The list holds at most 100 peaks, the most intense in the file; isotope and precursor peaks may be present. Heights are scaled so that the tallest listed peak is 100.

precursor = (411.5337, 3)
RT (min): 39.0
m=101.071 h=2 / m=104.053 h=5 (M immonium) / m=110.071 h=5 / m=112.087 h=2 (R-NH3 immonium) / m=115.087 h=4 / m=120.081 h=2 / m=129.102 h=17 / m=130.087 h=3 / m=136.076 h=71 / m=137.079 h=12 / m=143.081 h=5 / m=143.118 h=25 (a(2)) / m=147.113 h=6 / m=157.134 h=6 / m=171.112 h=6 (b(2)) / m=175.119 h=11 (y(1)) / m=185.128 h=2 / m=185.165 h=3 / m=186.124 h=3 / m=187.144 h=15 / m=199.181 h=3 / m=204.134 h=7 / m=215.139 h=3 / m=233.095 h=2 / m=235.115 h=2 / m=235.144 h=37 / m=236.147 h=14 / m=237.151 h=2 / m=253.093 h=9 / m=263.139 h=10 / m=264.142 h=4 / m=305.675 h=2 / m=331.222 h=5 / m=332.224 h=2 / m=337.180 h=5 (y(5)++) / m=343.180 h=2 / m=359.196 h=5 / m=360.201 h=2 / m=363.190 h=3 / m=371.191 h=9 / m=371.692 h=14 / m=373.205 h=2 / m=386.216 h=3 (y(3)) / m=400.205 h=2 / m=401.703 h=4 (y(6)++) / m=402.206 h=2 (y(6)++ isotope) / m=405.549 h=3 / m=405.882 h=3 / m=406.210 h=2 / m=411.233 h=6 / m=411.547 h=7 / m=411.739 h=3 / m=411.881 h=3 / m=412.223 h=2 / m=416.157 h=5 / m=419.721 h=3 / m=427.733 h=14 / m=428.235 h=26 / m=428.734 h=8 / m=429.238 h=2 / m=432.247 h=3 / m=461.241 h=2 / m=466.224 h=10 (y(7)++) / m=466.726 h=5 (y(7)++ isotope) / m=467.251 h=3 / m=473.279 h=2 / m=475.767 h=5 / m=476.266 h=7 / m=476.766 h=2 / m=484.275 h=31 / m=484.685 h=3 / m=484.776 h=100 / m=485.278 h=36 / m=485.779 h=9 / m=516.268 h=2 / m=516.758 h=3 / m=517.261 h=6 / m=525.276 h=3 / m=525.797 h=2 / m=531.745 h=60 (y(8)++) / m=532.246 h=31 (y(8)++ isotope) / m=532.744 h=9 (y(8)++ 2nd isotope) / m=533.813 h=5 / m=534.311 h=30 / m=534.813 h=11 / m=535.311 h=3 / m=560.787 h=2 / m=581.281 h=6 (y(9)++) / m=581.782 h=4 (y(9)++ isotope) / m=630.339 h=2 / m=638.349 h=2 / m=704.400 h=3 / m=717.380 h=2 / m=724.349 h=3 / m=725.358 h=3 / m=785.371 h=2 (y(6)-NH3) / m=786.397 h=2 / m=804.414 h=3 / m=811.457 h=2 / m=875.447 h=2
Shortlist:
#1 AVMEEMRPNR	99%
Modified residues: none
Monoisotopic mass: 1231.5802 Da
Error: -0.7 ppm
Matched intensity: 22%
Order not shown by the fragments: M6-R7, P8-N9

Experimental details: Enzyme: trypsin. Note that the data were acquired on Orbitrap Exploris 480 with HCD fragmentation.